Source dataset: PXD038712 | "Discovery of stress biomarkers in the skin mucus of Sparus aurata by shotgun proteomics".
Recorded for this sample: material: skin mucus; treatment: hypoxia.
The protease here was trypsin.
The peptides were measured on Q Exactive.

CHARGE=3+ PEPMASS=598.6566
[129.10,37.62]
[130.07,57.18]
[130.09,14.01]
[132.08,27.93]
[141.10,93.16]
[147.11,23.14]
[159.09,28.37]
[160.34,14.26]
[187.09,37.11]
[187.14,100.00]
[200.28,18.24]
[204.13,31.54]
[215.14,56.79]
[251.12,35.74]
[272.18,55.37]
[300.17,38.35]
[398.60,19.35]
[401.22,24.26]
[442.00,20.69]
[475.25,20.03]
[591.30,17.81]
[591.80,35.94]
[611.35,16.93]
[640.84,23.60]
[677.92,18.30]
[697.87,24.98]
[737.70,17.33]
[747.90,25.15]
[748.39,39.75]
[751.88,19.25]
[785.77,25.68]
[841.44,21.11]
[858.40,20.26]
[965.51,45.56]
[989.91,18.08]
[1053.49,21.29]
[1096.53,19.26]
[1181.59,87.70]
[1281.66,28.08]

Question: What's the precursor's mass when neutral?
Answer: From (m/z − 1.00728) × 3 we get 1792.948 Da.

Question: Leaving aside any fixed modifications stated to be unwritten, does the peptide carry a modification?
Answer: The answer is no.

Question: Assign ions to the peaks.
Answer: y1-H2O+ 129.10, y1-NH3+ 130.09, y1+ 147.11, Imm-W 159.09, y2+ 204.13, a2+ 272.18, b2+ 300.17, b3+ 401.22, y10++ 591.30, y11++ 640.84, y13++ 747.90, y8+ 965.51, y10+ 1181.59

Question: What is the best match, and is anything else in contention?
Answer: LWTLVSEQTRVNYGK
Confidence: 0.99
Also possible: none in contention

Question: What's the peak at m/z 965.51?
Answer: The identity of the m/z 965.51 peak is y8+: the last 8 residues (QTRVNYGK), charge 1+.

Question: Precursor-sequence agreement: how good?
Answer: The computed m/z is 598.6563; the error is therefore +0.4 ppm.

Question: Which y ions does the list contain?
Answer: y1, y2, y8, y10, y11 and y13.

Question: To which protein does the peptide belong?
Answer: Large ribosomal subunit protein uL15 (RPL27A, A0A671YIZ3), residues 78 to 92; the same sequence is also encoded elsewhere (other genes: 1).